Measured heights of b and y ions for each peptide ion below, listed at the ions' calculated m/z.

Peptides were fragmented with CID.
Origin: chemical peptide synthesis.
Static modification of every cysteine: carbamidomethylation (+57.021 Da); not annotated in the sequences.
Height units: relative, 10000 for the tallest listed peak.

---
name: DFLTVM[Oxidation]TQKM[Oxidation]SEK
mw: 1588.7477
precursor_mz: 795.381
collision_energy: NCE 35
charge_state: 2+
mz_array: [263.103, 276.155, 363.187, 376.187, 383.692, 477.234, 507.733, 510.223, 557.268, 576.303, 607.791, 614.291, 638.318, 664.333, 722.328, 723.338, 737.868, 766.376, 824.386, 867.424, 952.444, 1014.459, 1080.539, 1113.528, 1214.576, 1227.575, 1314.607, 1327.660, 1443.649]
intensity_array: [2388, 232, 1428, 1614, 185, 2708, 898, 2034, 1161, 6328, 5859, 432, 2378, 5542, 2184, 1708, 10000, 2917, 308, 4736, 650, 8081, 921, 3513, 3528, 786, 809, 654, 2394]
ion: ["b2", "y2", "y3", "b3", "y6²⁺", "b4", "y8²⁺", "y4", "y9²⁺", "b5", "y10²⁺", "b10²⁺", "y5", "y11²⁺", "b12²⁺", "b6", "y12²⁺", "y6", "b7", "y7", "b8", "y8", "b9", "y9", "y10", "b10", "b11", "y11", "b12"]

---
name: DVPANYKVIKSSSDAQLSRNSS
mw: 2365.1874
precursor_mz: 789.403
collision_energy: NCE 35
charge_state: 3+
mz_array: [232.117, 307.125, 312.155, 332.175, 383.193, 396.204, 444.235, 463.226, 489.236, 497.235, 550.258, 564.824, 576.268, 608.340, 619.784, 651.856, 660.299, 663.342, 695.372, 740.374, 752.886, 789.908, 791.401, 852.434, 853.955, 862.438, 887.462, 908.976, 935.487, 952.492, 977.465, 992.508, 1000.546, 1028.027, 1030.542, 1064.497, 1076.553, 1087.564, 1126.088, 1128.641, 1131.080, 1151.529, 1215.673, 1238.561, 1302.705, 1366.656, 1389.737, 1479.740, 1504.764, 1575.801, 1578.808, 1903.976]
intensity_array: [3, 44, 77, 24, 62, 29, 40, 376, 42, 130, 1272, 72, 219, 200, 195, 118, 379, 1185, 170, 595, 1837, 10, 167, 248, 978, 1656, 378, 550, 728, 359, 508, 1128, 490, 1045, 639, 472, 10000, 202, 49, 167, 88, 308, 43, 576, 21, 100, 12, 40, 12, 11, 30, 2]
ion: ["y4²⁺", "y3", "b3", "y6²⁺", "b4", "y7²⁺", "b8²⁺", "y4", "y9²⁺", "b5", "y5", "b10²⁺", "y11²⁺", "b11²⁺", "y12²⁺", "b12²⁺", "b6", "y6", "b13²⁺", "y14²⁺", "b14²⁺", "y15²⁺", "y7", "b16²⁺", "y16²⁺", "y8", "b8", "b17²⁺", "y17²⁺", "b18²⁺", "y9", "y18²⁺", "b9", "y19²⁺", "b19²⁺", "y10", "y20²⁺", "b20²⁺", "y21²⁺", "b10", "b21²⁺", "y11", "b11", "y12", "b12", "y13", "b13", "y14", "b14", "b15", "y15", "b18"]

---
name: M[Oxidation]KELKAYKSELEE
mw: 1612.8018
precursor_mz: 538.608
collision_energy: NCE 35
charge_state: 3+
mz_array: [203.094, 276.138, 277.103, 323.683, 359.202, 367.682, 390.187, 405.180, 440.733, 449.214, 484.732, 504.781, 518.264, 519.230, 548.297, 548.780, 605.322, 606.262, 612.818, 646.359, 669.360, 669.843, 717.396, 733.882, 733.891, 734.357, 880.460, 897.420, 968.457, 1008.555, 1095.587, 1096.552, 1209.636, 1224.629, 1338.679]
intensity_array: [1, 396, 286, 385, 438, 2, 104, 1143, 363, 59, 287, 508, 659, 144, 151, 151, 1527, 1392, 585, 864, 2756, 3252, 281, 8052, 8052, 10000, 409, 475, 778, 68, 10, 17, 32, 11, 21]
ion: ["b3²⁺", "b2", "y2", "b5²⁺", "b6²⁺", "y6²⁺", "y3", "b3", "b7²⁺", "y7²⁺", "y8²⁺", "b8²⁺", "b4", "y4", "b9²⁺", "y9²⁺", "y10²⁺", "y5", "b10²⁺", "b5", "b11²⁺", "y11²⁺", "b6", "b12²⁺", "y12²⁺", "y6", "b7", "y7", "y8", "b8", "b9", "y9", "y10", "b10", "y11"]

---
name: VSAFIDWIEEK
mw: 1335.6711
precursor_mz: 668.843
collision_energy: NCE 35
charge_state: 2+
mz_array: [187.108, 258.145, 276.155, 405.198, 405.213, 410.198, 466.740, 518.282, 518.297, 540.274, 575.793, 619.309, 633.324, 704.361, 819.388, 819.404, 932.472, 932.488, 1061.530, 1079.541, 1150.578, 1190.573, 1237.610]
intensity_array: [14, 674, 571, 3059, 3059, 10, 157, 3445, 3445, 518, 1600, 655, 1202, 2286, 10000, 10000, 7808, 7808, 727, 3206, 3623, 448, 820]
ion: ["b2", "b3", "y2", "y3", "b4", "y6²⁺", "y7²⁺", "y4", "b5", "y8²⁺", "y9²⁺", "y10²⁺", "b6", "y5", "y6", "b7", "y7", "b8", "b9", "y8", "y9", "b10", "y10"]

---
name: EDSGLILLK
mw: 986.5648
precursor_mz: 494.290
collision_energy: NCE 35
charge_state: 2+
mz_array: [147.113, 245.077, 260.197, 300.228, 332.109, 372.255, 373.281, 389.130, 429.768, 486.365, 502.214, 599.449, 615.298, 656.471, 728.383, 743.503, 841.467, 858.529]
intensity_array: [426, 249, 2808, 73, 103, 1003, 10000, 39, 69, 6914, 73, 680, 246, 592, 160, 898, 261, 54]
ion: ["y1", "b2", "y2", "y5²⁺", "b3", "y7²⁺", "y3", "b4", "y8²⁺", "y4", "b5", "y5", "b6", "y6", "b7", "y7", "b8", "y8"]